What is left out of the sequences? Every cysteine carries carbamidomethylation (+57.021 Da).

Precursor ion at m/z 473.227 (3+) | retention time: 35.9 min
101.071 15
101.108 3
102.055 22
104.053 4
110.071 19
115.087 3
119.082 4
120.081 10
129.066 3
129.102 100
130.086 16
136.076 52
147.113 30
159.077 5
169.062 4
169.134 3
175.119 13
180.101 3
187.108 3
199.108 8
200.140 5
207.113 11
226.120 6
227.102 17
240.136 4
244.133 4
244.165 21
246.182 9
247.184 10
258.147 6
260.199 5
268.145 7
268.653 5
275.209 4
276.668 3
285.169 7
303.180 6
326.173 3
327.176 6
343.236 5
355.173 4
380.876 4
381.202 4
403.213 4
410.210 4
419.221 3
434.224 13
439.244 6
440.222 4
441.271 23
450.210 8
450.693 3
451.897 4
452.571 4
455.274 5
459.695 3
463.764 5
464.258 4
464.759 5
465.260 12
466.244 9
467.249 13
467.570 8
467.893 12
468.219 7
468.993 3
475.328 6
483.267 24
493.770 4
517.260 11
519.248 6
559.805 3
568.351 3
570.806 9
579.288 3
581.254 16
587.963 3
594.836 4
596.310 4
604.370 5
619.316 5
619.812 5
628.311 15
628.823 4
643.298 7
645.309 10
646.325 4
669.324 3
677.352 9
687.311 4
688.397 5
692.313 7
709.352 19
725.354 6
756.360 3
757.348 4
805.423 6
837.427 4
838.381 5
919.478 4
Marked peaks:
175.119 y1
303.180 y2
434.224 y3
581.254 y4
645.309 y10++
285.169 b2
483.267 b4
709.352 b6
837.427 b7
419.221 b7++
517.260 y4-CH4SO
459.695 y7-NH3++
268.145 b2-NH3
465.260 b4-H2O
466.244 b4-NH3
410.210 b7-H2O++
101.071 a1
455.274 a4
451.897 p-CH4SO+++
102.055 immonium E
104.053 immonium M
Matches:
#1 QRPTPEQM(ox)MQR, probability 60%
#2 QRPTPEQMM(ox)QR, probability 35%
Same sequence; the site is what is uncertain.
Observed mass: 1416.659 Da

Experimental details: Protein cleavage by trypsin. Recorded with HCD fragmentation (instrument: Orbitrap Exploris 480).